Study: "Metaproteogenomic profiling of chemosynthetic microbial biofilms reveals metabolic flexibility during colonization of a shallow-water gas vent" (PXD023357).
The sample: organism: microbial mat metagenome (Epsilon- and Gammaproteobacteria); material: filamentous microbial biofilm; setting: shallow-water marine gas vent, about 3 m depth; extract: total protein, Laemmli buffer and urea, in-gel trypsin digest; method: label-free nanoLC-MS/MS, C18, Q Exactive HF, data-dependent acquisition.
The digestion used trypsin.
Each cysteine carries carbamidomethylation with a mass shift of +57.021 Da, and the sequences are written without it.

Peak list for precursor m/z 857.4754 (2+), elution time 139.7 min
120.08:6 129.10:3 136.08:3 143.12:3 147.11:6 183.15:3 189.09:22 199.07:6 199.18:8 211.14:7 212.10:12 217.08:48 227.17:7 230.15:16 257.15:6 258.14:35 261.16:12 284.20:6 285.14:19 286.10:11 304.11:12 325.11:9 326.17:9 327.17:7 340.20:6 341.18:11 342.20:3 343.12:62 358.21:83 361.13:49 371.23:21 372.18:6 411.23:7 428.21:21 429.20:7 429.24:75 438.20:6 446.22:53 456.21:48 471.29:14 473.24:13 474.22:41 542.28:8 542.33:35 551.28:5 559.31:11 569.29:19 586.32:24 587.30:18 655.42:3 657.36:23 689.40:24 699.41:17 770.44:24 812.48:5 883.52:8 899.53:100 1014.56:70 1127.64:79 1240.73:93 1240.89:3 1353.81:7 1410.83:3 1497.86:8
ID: SESGIIIDPIFIAPNK (prob. 0.99)
PTMs: none; Calculated mass: 1712.9349 Da; Precursor mass error: +0.8 ppm; Explained intensity: 84%; Cleavages seen: 13 of 15; Stretches of unproven order: S1-E2, P9-I10
Peak assignments:
120.08: F immonium
129.10: y1-H2O
147.11: y1
183.15: PI-CO internal
189.09: a2
199.07: b2-H2O
199.18: II-CO internal
211.14: PI internal
212.10: PN internal
217.08: b2
227.17: II internal
258.14: SGI internal
261.16: y2
284.20: GII internal
286.10: b3-H2O
304.11: b3
326.17: IDP internal
340.20: y3-H2O
341.18: y3-NH3
342.20: IID internal
343.12: b4-H2O
358.21: y3
361.13: b4
371.23: SGII internal
411.23: y4-H2O
429.24: y4
446.22: a5
456.21: b5-H2O
471.29: PIFI internal
473.24: DPIF internal
474.22: b5
542.33: y5
559.31: a6
569.29: b6-H2O
587.30: b6
689.40: y6
899.53: y8
1014.56: y9
1127.64: y10
1240.73: y11
1353.81: y12
1410.83: y13
1497.86: y14